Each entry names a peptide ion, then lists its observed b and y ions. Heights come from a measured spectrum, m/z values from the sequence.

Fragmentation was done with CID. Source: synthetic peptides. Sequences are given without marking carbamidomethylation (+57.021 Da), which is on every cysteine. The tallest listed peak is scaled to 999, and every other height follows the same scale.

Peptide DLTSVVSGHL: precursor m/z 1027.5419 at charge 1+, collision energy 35
326.182	30	y3+
413.214	150	y4+
512.283	150	y5+
516.266	20	b5+
611.351	50	y6+
615.335	40	b6+
698.383	80	y7+
702.367	20	b7+
759.388	40	b8+
799.431	130	y8+
896.447	589	b9+
912.515	999	y9+

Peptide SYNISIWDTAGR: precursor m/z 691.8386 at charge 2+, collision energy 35
232.140	50	y2+
251.103	50	b2+
303.178	50	y3+
353.169	20	y6++
365.146	200	b3+
404.225	120	y4+
453.227	20	y8++
478.230	300	b4+
519.252	330	y5+
565.262	110	b5+
566.791	70	y10++
648.323	70	y11++
678.346	180	b6+
705.331	949	y6+
818.416	310	y7+
864.425	110	b7+
905.448	999	y8+
979.452	90	b8+
1018.532	120	y9+
1080.500	30	b9+
1132.575	150	y10+
1151.537	60	b10+
1208.558	30	b11+

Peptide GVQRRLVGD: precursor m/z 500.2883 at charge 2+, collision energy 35
157.097	100	b2+
191.066	300	y2+
285.156	233	b3+
290.135	100	y3+
299.183	599	b5++
355.725	266	b6++
358.214	33	y6++
403.219	100	y4+
405.259	400	b7++
422.243	766	y7++
433.770	999	b8++
441.257	166	b4+
471.778	67	y8++
559.320	300	y5+
597.358	100	b5+
715.421	67	y6+
809.510	133	b7+

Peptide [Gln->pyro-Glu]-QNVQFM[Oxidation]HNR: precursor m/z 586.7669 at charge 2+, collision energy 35
175.119	90	y1+
226.082	60	b2+
287.132	10	y4++
289.162	410	y2+
325.151	569	b3+
360.666	40	y5++
424.695	250	y6++
426.221	899	y3+
442.690	140	b7++
453.209	460	b4+
474.229	290	y7++
499.711	30	b8++
531.251	20	y8++
573.256	709	y4+
600.278	490	b5+
720.325	999	y5+
747.313	80	b6+
848.383	190	y6+
884.372	200	b7+
947.452	10	y7+
998.415	150	b8+